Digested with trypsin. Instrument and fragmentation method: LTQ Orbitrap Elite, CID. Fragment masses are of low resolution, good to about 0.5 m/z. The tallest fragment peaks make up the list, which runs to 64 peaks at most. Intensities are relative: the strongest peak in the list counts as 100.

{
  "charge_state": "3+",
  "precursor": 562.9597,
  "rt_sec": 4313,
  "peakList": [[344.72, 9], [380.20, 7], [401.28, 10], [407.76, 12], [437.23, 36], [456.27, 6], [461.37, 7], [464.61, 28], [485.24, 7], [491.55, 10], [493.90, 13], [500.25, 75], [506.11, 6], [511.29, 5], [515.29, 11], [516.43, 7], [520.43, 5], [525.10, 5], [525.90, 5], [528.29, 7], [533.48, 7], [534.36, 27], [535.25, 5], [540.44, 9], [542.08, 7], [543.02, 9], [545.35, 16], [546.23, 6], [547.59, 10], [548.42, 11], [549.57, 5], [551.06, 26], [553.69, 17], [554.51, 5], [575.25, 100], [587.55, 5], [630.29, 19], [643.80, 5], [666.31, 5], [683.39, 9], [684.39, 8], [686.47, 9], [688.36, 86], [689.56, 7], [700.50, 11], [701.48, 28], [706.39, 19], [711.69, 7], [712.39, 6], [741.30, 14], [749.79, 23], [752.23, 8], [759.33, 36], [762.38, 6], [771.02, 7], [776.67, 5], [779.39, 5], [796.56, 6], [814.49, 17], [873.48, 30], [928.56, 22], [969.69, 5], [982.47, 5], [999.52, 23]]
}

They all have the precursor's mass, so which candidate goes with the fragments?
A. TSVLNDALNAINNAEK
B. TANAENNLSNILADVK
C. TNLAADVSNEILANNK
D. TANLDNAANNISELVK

A fits best.

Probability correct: 0.99
Ions assigned: {"575.25": "y5", "688.36": "y6", "500.25": "b10++", "759.33": "y7", "437.23": "y8++", "873.48": "y8", "701.48": "b7", "464.61": "b9++", "749.79": "y14++", "999.52": "b10", "928.56": "b9", "630.29": "b6", "706.39": "b14++", "814.49": "b8", "493.90": "y9++", "407.76": "b8++", "515.29": "b5", "700.50": "y13++", "401.28": "b4", "344.72": "y6++", "683.39": "b7-H2O", "771.02": "b15++", "380.20": "y7++", "461.37": "y4", "643.80": "y12++", "982.47": "b10-NH3"}